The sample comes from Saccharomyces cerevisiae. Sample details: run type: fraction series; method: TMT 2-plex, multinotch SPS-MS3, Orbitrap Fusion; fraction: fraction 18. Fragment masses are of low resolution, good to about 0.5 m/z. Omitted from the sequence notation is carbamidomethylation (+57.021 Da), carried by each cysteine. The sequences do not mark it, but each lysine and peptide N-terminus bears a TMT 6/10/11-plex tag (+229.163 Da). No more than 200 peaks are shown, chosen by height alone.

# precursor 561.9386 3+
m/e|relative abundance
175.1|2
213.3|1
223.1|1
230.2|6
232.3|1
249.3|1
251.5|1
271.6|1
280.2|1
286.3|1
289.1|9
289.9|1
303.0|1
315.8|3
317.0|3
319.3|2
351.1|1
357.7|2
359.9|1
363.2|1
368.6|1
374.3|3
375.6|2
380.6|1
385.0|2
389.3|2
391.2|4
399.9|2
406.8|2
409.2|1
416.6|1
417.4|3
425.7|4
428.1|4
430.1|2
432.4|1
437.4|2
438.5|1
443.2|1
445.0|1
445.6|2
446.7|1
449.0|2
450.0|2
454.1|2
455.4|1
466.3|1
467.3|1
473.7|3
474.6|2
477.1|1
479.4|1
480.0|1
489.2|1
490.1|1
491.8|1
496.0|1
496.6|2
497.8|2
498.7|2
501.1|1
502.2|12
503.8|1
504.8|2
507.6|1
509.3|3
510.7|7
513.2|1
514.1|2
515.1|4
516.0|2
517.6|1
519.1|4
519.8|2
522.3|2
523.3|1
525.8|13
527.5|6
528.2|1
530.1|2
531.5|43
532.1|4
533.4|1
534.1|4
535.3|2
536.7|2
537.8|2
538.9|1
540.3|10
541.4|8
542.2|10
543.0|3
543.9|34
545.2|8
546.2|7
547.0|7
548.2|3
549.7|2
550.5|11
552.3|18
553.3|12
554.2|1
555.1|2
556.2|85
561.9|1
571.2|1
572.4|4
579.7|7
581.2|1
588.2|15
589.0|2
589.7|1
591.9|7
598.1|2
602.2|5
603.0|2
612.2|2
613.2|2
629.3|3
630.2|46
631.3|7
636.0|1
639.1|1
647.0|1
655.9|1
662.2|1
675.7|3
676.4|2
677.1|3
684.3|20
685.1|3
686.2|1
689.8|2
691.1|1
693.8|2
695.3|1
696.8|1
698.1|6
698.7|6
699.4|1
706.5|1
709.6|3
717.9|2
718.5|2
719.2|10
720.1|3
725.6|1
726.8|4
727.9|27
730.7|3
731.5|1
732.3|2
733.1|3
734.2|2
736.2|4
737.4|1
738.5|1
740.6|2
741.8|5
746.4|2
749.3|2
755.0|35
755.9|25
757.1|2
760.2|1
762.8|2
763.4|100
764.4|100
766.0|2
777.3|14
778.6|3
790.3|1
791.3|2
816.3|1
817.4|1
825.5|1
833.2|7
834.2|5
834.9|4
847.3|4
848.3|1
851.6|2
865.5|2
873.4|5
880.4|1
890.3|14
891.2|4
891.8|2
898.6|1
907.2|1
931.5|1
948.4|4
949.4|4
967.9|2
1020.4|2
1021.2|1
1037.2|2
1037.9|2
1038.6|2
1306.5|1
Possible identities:
* SGQGAFGNMCRGGR (99%)
Mods: only the fixed ones
Formula: C64[13C]4H111N24[15N]O21S2
Precursor mass error: +0.4 ppm
Peaks accounted for:
y1: 175.1
y3: 289.1
y6: 736.2
y7^2: 425.7
y13^2: 684.3
b3: 502.2
b5: 630.2
b6: 777.3
b8: 948.4
b9^2: 540.3
b12^2: 726.8
b13^2: 755.0
y5-NH3: 588.2
y6-NH3: 719.2
y8-NH3: 890.3
b4-NH3: 542.2
b9-H2O^2: 531.5
precursor-H2O^3: 556.2
y5-NH3 M+1: 589.0
b5 M+1: 631.3
y6-NH3 M+1: 720.1
y6 M+1: 737.4
y8-NH3 M+1: 891.2